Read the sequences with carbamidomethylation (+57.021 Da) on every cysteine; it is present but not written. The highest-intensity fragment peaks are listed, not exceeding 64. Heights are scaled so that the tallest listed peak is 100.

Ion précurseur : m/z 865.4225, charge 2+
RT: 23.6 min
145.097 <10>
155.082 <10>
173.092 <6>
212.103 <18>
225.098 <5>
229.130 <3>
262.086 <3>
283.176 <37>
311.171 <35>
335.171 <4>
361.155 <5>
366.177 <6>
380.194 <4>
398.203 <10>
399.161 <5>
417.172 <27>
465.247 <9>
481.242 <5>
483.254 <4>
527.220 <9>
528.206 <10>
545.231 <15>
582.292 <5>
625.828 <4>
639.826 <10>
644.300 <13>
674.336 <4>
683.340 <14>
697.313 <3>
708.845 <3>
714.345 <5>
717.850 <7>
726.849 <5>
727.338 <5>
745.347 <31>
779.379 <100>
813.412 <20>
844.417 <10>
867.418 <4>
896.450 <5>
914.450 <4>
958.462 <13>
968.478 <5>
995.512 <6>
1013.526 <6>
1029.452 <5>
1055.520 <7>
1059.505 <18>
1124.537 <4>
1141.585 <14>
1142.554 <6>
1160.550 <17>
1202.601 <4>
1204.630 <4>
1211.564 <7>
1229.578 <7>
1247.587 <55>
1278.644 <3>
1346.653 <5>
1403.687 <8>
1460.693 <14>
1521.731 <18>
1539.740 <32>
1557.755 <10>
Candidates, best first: {"TAPGGVSTTNVTVQHSSS": "99%"}
Molecular formula: C70H116N22O29; Precursor mass error: +1.5 ppm; Intensity explained: 69%; Specificity: one end was not made by the enzyme
Interpreted peaks: 417.17 y4 | 545.23 y5 | 644.30 y6 | 745.35 y7 | 844.42 y8 | 958.46 y9 | 1059.51 y10 | 1160.55 y11 | 1247.59 y12 | 1346.65 y13 | 1403.69 y14 | 1460.69 y15 | 1557.76 y16 | 779.38 y16(2+) | 173.09 b2 | 483.25 b6 | 399.16 y4-18 | 527.22 y5-18 | 528.21 y5-17 | 727.34 y7-18 | 1142.55 y11-18 | 1229.58 y12-18 | 1539.74 y16-18 | 155.08 b2-18 | 366.18 b5-18 | 465.25 b6-18 | 145.10 a2 | 212.10 PGG internal | 225.10 HS internal | 311.17 PGGV internal | 398.20 PGGVS internal

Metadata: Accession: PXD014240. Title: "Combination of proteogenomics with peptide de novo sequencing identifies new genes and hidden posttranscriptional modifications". The sample comes from Sordaria macrospora. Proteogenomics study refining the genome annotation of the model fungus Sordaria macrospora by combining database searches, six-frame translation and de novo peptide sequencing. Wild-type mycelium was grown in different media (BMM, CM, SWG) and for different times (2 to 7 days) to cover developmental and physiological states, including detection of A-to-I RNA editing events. Digest: trypsin.